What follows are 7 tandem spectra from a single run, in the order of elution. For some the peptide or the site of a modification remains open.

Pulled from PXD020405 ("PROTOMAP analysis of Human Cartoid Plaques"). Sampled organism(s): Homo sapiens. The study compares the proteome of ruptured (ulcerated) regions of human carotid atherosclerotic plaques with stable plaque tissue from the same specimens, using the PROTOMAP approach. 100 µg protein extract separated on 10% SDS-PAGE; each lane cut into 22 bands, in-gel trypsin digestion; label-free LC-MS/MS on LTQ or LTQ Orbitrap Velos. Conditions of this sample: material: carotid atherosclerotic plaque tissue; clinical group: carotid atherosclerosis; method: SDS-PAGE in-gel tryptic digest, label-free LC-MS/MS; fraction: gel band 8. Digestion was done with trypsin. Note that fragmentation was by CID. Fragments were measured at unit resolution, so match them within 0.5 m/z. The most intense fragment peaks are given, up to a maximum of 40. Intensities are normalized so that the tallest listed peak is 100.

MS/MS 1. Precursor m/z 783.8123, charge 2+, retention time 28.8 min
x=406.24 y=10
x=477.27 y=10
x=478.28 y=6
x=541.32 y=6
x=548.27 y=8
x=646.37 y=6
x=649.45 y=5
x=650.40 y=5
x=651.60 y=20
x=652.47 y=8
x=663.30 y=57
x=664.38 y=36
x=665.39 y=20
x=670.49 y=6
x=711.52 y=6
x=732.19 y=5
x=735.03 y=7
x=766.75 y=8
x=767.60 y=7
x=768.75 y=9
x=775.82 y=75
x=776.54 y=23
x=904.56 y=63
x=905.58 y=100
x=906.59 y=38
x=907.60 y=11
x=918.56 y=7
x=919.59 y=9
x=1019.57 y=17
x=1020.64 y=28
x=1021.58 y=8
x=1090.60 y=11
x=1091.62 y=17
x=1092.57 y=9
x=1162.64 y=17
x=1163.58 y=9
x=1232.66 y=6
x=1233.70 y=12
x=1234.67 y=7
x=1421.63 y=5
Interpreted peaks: 541.32 -> y4, 670.49 -> y5, 904.56 -> y7, 1019.57 -> y8, 1090.60 -> y9, 1232.66 -> y11, 406.24 -> b3, 477.27 -> b4, 548.27 -> b5, 663.30 -> b6, 646.37 -> b6-NH3
Best candidate: C[+57.0215]C[+71.0371]AAADPHEC[+57.0215]YAK (probable)
Calculated monoisotopic mass: 1565.6061 Da
Intensity explained: 28%
Species: Homo sapiens
Order taken from the database: C1-C2, P7-H8, C10-K13

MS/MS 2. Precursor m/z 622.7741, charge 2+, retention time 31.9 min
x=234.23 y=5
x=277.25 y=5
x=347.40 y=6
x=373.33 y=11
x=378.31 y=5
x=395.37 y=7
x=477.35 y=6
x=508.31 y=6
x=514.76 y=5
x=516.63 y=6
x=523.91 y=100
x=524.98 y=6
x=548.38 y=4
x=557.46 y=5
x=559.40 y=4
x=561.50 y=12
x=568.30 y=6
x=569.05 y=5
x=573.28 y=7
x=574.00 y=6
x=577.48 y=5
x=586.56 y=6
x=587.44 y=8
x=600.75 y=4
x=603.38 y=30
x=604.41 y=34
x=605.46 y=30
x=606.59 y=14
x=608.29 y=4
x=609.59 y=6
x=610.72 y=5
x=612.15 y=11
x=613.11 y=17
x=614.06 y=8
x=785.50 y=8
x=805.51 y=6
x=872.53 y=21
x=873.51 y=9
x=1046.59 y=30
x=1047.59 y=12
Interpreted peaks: 395.37 -> y3, 785.50 -> y6, 872.53 -> y7, 1046.59 -> y8, 523.91 -> y8++, 373.33 -> b3, 378.31 -> y3-NH3, 603.38 -> b5-NH3, 873.51 -> y7 13C, 1047.59 -> y8 13C
Best candidate: VVC[+71.0371]SC[+57.0215]TEGYR (probable)
Calculated monoisotopic mass: 1243.5325 Da
Intensity explained: 48%
Species: Homo sapiens
Order taken from the database: C5-E7, G8-R10

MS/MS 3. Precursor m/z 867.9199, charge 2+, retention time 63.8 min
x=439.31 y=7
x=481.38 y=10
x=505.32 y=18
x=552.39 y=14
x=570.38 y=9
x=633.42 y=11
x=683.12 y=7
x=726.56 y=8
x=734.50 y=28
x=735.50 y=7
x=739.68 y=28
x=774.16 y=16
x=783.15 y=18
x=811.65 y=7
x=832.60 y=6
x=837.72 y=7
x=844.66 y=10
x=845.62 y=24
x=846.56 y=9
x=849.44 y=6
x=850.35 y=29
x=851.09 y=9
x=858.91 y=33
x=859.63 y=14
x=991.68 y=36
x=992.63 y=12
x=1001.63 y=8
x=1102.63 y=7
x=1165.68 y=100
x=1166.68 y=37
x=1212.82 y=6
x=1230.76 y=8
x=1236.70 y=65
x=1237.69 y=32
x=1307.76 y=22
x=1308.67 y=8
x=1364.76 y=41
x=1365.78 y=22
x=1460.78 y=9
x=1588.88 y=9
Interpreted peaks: 505.32 -> y5, 633.42 -> y6, 734.50 -> y7, 991.68 -> y9, 1165.68 -> y10, 1236.70 -> y11, 1307.76 -> y12, 1364.76 -> y13, 683.12 -> y13++, 739.68 -> y14++, 783.15 -> y15++, 811.65 -> y16++, 570.38 -> b7, 1001.63 -> b10, 1102.63 -> b11, 1230.76 -> b12, 1460.78 -> b14, 1588.88 -> b16, 774.16 -> y15-H2O++, 481.38 -> b6-H2O, 552.39 -> b7-H2O, 726.56 -> b8-H2O, 1212.82 -> b12-H2O, 845.62 -> y8-NH3 or a9, 858.91 -> precursor-H2O++, 735.50 -> y7 13C, 992.63 -> y9 13C, 1166.68 -> y10 13C, 1237.69 -> y11 13C, 1308.67 -> y12 13C, 1365.78 -> y13 13C
Best candidate: LGSLGAAC[+71.0371]EQTQTEGAK (probable)
Calculated monoisotopic mass: 1733.8254 Da
Intensity explained: 87%
Species: Homo sapiens
Order taken from the database: E9-Q10, T13-E14, G15-A16

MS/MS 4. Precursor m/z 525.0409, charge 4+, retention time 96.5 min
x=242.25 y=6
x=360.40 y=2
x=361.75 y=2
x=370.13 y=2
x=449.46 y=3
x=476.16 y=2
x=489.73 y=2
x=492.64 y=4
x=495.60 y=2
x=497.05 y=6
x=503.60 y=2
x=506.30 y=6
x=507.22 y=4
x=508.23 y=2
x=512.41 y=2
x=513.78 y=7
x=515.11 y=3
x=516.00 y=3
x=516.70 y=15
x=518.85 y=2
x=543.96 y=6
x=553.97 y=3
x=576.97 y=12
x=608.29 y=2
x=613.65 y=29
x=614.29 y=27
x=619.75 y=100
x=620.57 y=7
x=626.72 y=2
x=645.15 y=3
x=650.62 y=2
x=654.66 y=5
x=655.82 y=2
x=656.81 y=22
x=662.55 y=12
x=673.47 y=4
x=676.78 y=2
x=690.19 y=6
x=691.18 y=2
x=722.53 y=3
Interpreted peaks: 722.53 -> y6, 553.97 -> y9++, 576.97 -> y16+++, 619.75 -> y17+++, 242.25 -> b2, 370.13 -> b3
Best candidate: LQQVLHAGSGPC[+71.0371]LPHLLSR (unlikely)

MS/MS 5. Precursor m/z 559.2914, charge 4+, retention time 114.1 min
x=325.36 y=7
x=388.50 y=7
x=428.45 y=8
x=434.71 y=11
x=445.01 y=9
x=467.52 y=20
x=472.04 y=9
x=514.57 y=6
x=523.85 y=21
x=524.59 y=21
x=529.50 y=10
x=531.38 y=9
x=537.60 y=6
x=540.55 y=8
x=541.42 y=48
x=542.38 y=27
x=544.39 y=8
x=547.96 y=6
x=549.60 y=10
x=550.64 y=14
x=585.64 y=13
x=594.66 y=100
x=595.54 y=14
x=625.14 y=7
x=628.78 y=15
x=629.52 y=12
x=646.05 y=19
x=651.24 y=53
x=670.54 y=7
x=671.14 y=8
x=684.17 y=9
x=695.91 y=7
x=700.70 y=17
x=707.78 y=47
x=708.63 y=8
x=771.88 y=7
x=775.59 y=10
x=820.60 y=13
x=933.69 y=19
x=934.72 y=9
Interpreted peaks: 594.66 -> y10++, 651.24 -> y11++, 529.50 -> b5, 820.60 -> b7, 933.69 -> b8, 523.85 -> b9++, 707.78 -> y12++ or y18+++, 934.72 -> b8 13C
Best candidate: LAQSEYQLLADIIPEHHQ[+0.9840]K (likely)

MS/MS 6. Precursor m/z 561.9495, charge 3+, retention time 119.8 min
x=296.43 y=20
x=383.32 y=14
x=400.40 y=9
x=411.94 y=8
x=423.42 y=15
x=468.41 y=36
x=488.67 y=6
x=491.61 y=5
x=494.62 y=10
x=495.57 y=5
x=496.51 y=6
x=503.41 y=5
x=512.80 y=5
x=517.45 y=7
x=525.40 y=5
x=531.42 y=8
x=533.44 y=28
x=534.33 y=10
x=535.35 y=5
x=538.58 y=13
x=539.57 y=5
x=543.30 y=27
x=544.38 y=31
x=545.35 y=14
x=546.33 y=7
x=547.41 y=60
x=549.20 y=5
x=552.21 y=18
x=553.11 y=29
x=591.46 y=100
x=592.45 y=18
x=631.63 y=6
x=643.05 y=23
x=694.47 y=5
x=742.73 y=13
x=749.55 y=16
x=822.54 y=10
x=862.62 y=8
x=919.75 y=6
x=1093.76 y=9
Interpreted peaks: 423.42 -> y4, 494.62 -> y5, 591.46 -> y6, 296.43 -> y6++, 822.54 -> y8, 411.94 -> y8++, 468.41 -> y9++, 643.05 -> y11++, 742.73 -> y13++, 400.40 -> b4, 749.55 -> b6, 862.62 -> b7, 919.75 -> b8, 1093.76 -> b9, 547.41 -> b9++, 631.63 -> b11++, 538.58 -> b9-H2O++, 383.32 -> y7++ or b4-NH3, 592.45 -> y6 13C
Best candidate: SIAQYWLGC[+71.0371]PAPGHL (likely)

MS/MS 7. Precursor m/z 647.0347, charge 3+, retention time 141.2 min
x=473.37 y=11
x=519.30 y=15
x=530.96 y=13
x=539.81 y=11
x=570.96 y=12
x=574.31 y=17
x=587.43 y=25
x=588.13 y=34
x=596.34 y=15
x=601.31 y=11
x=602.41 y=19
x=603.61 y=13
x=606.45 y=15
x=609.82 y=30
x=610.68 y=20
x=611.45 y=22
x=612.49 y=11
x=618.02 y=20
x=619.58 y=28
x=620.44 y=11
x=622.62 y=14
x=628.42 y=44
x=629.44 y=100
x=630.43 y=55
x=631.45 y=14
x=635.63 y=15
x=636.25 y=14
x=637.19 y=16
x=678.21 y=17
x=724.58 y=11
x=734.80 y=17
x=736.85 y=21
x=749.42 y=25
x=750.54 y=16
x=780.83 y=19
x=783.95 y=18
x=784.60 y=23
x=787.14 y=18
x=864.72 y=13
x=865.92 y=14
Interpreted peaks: -
Best candidate: unidentified